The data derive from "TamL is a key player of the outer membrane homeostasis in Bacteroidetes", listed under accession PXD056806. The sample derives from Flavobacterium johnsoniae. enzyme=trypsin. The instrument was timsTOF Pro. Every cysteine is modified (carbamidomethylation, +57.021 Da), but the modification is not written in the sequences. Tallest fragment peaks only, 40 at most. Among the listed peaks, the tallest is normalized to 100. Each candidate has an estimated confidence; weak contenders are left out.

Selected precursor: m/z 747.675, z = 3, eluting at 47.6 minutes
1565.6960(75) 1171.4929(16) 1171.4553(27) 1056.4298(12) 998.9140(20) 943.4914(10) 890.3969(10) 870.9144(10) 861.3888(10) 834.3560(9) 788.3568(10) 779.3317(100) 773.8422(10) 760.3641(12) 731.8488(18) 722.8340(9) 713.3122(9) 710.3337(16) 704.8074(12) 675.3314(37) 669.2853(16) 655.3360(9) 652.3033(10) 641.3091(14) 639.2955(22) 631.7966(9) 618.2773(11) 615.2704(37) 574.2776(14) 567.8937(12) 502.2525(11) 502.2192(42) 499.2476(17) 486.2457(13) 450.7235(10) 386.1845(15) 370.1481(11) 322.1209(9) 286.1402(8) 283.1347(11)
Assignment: SLTSQGTPQAVDNYYNPDDR
Conf.: highly likely
PTMs: none
Calculated mass: 2239.9982 Da
Explained intensity: 35%
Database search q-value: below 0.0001
From protein: TonB-linked outer membrane protein, SusC/RagA family (SAMN05444388_103166, A0A1M5KPX7)
Protein positions: 571-590
Species: Flavobacterium johnsoniae
Measured neutral mass: 2240.003 Da
Order not fixed by the main ion series: S1-G6, P8-V11, N13-Y14, Y15-N16, P17-R20
Explained peaks:
1565.6960(75)[?] 1171.4929(16)[?] 1171.4553(27)[y9] 1056.4298(12)[y8] 998.9140(20)[?] 943.4914(10)[?] 890.3969(10)[?] 870.9144(10)[?] 861.3888(10)[?] 834.3560(9)[y14²⁺] 788.3568(10)[?] 779.3317(100)[y6] 773.8422(10)[?] 760.3641(12)[?] 731.8488(18)[?] 722.8340(9)[?] 713.3122(9)[?] 710.3337(16)[?] 704.8074(12)[?] 675.3314(37)[b7] 669.2853(16)[?] 655.3360(9)[?] 652.3033(10)[?] 641.3091(14)[?] 639.2955(22)[?] 631.7966(9)[?] 618.2773(11)[?] 615.2704(37)[?] 574.2776(14)[b6] 567.8937(12)[?] 502.2525(11)[?] 502.2192(42)[y4] 499.2476(17)[b5-H2O] 486.2457(13)[?] 450.7235(10)[?] 386.1845(15)[?] 370.1481(11)[?] 322.1209(9)[?] 286.1402(8)[?] 283.1347(11)[?]